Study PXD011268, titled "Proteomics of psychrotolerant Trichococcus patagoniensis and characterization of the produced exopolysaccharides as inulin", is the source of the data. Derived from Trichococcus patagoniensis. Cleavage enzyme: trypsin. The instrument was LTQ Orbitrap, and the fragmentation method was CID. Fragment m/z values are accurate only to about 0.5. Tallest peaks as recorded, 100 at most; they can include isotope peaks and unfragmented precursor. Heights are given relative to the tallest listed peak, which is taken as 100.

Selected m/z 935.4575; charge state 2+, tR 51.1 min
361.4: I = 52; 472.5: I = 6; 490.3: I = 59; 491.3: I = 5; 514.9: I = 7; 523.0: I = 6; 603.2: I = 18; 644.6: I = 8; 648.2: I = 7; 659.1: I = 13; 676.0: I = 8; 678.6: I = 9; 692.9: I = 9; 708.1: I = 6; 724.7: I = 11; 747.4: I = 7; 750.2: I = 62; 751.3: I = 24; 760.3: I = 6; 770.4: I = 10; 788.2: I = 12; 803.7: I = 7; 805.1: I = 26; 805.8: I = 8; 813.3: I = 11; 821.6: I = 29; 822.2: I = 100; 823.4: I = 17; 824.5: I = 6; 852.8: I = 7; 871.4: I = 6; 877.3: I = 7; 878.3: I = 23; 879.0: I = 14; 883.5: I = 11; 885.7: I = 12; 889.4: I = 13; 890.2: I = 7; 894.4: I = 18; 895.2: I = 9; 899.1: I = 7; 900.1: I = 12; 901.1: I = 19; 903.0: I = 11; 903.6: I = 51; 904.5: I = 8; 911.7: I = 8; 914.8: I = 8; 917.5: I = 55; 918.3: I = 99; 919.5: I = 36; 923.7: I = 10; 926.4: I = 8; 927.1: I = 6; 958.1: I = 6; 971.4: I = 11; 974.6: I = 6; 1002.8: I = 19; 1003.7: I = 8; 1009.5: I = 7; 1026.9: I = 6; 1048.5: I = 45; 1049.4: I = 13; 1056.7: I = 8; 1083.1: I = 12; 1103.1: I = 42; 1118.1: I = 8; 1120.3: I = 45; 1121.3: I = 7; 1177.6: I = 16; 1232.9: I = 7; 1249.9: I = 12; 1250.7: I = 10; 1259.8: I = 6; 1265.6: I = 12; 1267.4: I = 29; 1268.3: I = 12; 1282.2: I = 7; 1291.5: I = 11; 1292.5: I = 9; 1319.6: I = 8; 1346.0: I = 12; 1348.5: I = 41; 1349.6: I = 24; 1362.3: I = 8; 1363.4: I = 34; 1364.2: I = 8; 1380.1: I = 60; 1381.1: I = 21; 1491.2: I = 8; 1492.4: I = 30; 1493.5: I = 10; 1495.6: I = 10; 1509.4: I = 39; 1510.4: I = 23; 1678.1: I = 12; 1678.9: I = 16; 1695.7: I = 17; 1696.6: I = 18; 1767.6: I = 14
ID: LNFM[Oxidation]GNEIGQFLEWR 0.99
Mods: oxidation on M4 | Elemental formula: C85H124N22O24S | Monoisotopic mass: 1868.8880 Da | Precursor mass error: +6.7 ppm | Share of listed intensity explained: 45% | Cleavages seen: 12 of 14 | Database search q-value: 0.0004 | From protein: 1,4-alpha-glucan branching enzyme GlgB (glgB, A0A2T5IN37) | Organism: Trichococcus patagoniensis | Neutral mass: 1868.900 Da | Stretches of unproven order: N2-F3, I8-G9
Peak assignments:
- 822.2: b7
- 918.3: b8-NH3 or y7-NH3
- 750.2: y5
- 490.3: y3
- 1120.3: b10
- 1048.5: y8
- 1348.5: y11
- 1509.4: b13
- 1267.4: b11
- 805.1: b7-NH3
- 751.3: y5 isotope
- 1349.6: y11 isotope
- 1510.4: b13 isotope
- 878.3: y6
- 603.2: y4
- 1696.6: b14 isotope
- 1695.7: b14
- 823.4: b7 isotope
- 1177.6: y9
- 879.0: y14++
- 1049.4: y8 isotope
- 1268.3: b11 isotope
- 1291.5: y10
- 1495.6: y12
- 1292.5: y10 isotope
- 926.4: precursor-H2O++
- 1121.3: b10 isotope
- 491.3: y3 isotope